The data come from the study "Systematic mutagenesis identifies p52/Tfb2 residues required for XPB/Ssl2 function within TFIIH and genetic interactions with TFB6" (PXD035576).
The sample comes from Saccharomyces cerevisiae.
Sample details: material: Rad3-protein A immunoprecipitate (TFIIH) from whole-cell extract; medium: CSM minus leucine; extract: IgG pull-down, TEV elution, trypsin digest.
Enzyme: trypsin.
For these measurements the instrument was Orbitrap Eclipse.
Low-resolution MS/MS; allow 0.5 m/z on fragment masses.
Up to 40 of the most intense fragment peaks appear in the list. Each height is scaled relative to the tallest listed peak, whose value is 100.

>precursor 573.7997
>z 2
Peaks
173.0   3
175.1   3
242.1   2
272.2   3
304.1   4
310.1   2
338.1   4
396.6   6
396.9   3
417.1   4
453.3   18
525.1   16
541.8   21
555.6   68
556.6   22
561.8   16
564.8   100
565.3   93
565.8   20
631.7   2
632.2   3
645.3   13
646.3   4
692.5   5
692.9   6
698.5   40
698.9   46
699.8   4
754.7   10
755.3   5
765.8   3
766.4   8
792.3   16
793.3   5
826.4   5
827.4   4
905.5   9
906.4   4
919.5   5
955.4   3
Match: QLIM[+15.9949]NNLER (99%)
PTMs: oxidation on M4
Elemental formula: C47H83N15O16S
Monoisotopic mass: 1145.5863 Da
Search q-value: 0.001
Protein match: RNA polymerase II transcription factor B subunit 3 (TFB3, Q03290)
Neutral mass: 1145.585 Da
Order not shown by the fragments: Q1-L2
Peak assignments: 175.1 -> y(1) | 242.1 -> b(2) | 304.1 -> y(2) | 338.1 -> b(3)-NH3 | 396.9 -> y(6)++ | 417.1 -> y(3) | 453.3 -> y(7)++ | 564.8 -> precursor-H2O++ | 645.3 -> y(5) | 646.3 -> y(5) isotope | 792.3 -> y(6) | 793.3 -> y(6) isotope | 826.4 -> b(7)-NH3 | 905.5 -> y(7) | 906.4 -> y(7) isotope | 955.4 -> b(8)-NH3